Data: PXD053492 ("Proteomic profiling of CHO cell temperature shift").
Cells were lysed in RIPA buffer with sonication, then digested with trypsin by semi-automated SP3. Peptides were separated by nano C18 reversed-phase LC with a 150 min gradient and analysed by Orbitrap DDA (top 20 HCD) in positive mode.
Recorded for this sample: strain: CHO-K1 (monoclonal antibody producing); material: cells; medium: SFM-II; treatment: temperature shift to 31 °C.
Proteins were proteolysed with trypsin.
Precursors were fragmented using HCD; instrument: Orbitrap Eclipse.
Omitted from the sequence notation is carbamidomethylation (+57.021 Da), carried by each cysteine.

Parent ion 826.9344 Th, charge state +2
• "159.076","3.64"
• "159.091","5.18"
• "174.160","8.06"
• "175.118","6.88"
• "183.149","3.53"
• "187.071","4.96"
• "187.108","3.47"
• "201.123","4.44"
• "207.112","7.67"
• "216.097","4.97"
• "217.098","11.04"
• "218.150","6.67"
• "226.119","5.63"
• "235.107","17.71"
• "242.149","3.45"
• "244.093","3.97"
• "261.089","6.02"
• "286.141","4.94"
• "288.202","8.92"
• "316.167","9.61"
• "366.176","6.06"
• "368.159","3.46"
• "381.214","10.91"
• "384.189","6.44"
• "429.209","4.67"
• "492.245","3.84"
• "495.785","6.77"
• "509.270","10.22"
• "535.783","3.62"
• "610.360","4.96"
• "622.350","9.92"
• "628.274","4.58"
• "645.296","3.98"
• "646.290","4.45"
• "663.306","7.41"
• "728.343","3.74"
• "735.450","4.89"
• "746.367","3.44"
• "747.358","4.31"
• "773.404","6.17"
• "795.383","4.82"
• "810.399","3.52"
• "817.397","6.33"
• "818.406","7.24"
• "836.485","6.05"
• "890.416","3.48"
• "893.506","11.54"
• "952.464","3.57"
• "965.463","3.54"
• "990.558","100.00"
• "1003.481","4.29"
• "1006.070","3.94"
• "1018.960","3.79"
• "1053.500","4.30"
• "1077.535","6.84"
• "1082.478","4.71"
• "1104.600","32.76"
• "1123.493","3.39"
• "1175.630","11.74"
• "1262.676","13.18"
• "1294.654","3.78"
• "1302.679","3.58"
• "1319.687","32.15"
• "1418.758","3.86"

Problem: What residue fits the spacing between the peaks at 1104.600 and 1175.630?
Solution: A difference of 71.030 is observed; it matches alanine (A), residue mass 71.037.

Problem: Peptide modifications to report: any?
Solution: Modifications to report: none.

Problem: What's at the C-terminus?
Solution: Residue: lysine (K).

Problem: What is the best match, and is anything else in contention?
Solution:
1) FSVGSANPGTLLQYAK 99%

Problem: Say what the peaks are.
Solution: {"159.076": "SA internal", "187.108": "SV internal", "201.123": "y2-NH3+", "207.112": "a2+", "216.097": "GSA internal", "217.098": "b2-H2O+", "218.150": "y2+", "235.107": "b2+", "242.149": "LQ internal", "316.167": "b3-H2O+", "381.214": "y3+", "492.245": "y4-NH3+", "495.785": "y9++", "509.270": "y4+", "622.350": "y5+", "645.296": "b7-H2O+", "646.290": "b7-NH3+", "663.306": "b7+", "735.450": "y6+", "817.397": "b9+", "836.485": "y7+", "893.506": "y8+", "990.558": "y9+", "1104.600": "y10+", "1175.630": "y11+", "1262.676": "y12+", "1302.679": "y13-NH3+", "1319.687": "y13+", "1418.758": "y14+"}